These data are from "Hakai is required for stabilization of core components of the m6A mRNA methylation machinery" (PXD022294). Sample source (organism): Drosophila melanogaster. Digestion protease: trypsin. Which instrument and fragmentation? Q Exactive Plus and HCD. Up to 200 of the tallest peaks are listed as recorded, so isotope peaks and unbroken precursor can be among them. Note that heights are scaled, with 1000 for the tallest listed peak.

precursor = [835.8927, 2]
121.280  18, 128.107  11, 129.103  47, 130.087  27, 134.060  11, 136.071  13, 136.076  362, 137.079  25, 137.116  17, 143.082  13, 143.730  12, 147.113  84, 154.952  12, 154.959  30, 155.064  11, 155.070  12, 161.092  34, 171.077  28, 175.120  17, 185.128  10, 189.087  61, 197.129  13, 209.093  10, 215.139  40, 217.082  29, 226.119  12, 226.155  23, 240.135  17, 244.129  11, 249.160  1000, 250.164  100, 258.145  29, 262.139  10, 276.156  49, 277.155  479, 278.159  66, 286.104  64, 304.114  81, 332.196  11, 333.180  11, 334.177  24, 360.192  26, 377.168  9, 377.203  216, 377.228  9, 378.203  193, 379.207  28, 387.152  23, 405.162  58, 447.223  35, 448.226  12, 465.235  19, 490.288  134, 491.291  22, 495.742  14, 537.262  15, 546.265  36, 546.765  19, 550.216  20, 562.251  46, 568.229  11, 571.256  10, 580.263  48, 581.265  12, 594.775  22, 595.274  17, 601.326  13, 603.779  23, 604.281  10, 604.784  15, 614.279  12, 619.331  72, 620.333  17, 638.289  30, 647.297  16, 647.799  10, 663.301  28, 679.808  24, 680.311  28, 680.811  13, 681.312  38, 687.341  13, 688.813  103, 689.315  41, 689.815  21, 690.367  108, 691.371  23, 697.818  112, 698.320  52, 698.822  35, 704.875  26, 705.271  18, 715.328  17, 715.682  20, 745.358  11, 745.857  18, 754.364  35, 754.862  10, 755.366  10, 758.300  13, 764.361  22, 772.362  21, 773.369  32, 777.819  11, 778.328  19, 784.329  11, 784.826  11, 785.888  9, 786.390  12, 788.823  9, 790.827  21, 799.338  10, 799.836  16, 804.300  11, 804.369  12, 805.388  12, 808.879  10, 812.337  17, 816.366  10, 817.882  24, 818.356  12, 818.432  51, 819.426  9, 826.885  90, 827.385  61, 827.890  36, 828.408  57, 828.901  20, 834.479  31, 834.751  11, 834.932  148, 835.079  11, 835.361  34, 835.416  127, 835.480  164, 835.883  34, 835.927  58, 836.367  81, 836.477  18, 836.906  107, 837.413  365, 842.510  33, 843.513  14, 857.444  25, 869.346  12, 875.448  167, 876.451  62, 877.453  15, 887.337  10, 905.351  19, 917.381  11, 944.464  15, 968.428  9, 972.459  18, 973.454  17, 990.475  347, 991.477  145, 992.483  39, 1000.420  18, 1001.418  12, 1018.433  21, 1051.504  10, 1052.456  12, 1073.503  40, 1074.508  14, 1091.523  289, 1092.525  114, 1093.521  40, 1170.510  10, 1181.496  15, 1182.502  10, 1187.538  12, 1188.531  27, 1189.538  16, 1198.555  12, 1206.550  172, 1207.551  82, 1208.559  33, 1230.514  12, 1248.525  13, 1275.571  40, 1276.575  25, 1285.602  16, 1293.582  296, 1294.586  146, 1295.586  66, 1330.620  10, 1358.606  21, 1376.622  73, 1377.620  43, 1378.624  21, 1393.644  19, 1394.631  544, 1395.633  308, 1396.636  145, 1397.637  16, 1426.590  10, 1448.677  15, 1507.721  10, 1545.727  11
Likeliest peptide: YITSDTN[Deamidated]GQAEITEK
P(correct): 0.99
Mods: deamidation on N7; Elemental formula: C70H111N17O30; Calculated monoisotopic mass: 1669.7683 Da; Mass error: +1.5 ppm; Bonds covered: 14 of 14; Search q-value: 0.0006; Order not shown by the fragments: none
Assigned peaks: y1-H2O+ 129.103 | y1-NH3+ 130.087 | imm(Y) 136.076 | imm(Y) isotope 137.079 | y1+ 147.113 | TS-CO internal 161.092 | TS-H2O internal 171.077 | TS internal 189.087 | IT-H2O internal 197.129 | IT internal 215.139 | DT internal 217.082 | a2+ 249.160 | a2+ isotope 250.164 | y2-H2O+ 258.145 | y2+ 276.156 | b2+ 277.155 | b2+ isotope 278.159 | TSD-H2O internal 286.104 | TSD internal 304.114 | b3-H2O+ 360.192 | y3+ 377.203 | TSDT internal 405.162 | b4-H2O+ 447.223 | b4-H2O+ isotope 448.226 | b4+ 465.235 | y4+ 490.288 | y4+ isotope 491.291 | y9++ 495.742 | y10-H2O++ 537.262 | y10++ 546.265 | y10++ isotope 546.765 | b5-H2O+ 562.251 | b5+ 580.263 | b5+ isotope 581.265 | y11-H2O++ 594.775 | y11-H2O++ isotope 595.274 | y5-H2O+ 601.326 | y11++ 603.779 | y11++ isotope 604.281 | y11++ 2nd isotope 604.784 | y5+ 619.331 | y5+ isotope 620.333 | y12-H2O++ 638.289 | y12++ 647.297 | y12++ isotope 647.799 | b6-H2O+ 663.301 | b6+ 681.312 | y13-H2O++ 688.813 | y13-H2O++ isotope 689.315 | y13-H2O++ 2nd isotope 689.815 | y6+ 690.367 | y6+ isotope 691.371 | y13++ 697.818 | y13++ isotope 698.320 | y13++ 2nd isotope 698.822 | y14-H2O++ 745.358 | y14-H2O++ isotope 745.857 | y14++ 754.364 | y14++ isotope 754.862 | y14++ 2nd isotope 755.366 | b7-H2O+ 778.328 | y7+ 818.432 | prec-H2O++ 826.885 | prec-H2O++ isotope 827.385 | prec-H2O++ 2nd isotope 827.890 | y8-H2O+ 857.444 | y8+ 875.448 | y8+ isotope 876.451 | y8+ 2nd isotope 877.453 | y9-H2O+ 972.459 | y9-H2O+ isotope 973.454 | y9+ 990.475 | y9+ isotope 991.477 | y9+ 2nd isotope 992.483 | b10+ 1052.456 | y10-H2O+ 1073.503 | y10-H2O+ isotope 1074.508 | y10+ 1091.523 | y10+ isotope 1092.525 | y10+ 2nd isotope 1093.521 | b11+ 1181.496 | b11+ isotope 1182.502 | y11-H2O+ 1188.531 | y11-H2O+ isotope 1189.538 | y11+ 1206.550 | y11+ isotope 1207.551 | y11+ 2nd isotope 1208.559 | y12-H2O+ 1275.571 | y12-H2O+ isotope 1276.575 | y12+ 1293.582 | y12+ isotope 1294.586 | y12+ 2nd isotope 1295.586 | y13-H2O+ 1376.622 | y13-H2O+ isotope 1377.620 | y13-H2O+ 2nd isotope 1378.624 | y13+ 1394.631 | y13+ isotope 1395.633 | y13+ 2nd isotope 1396.636 | y13+ 3rd isotope 1397.637 | y14+ 1507.721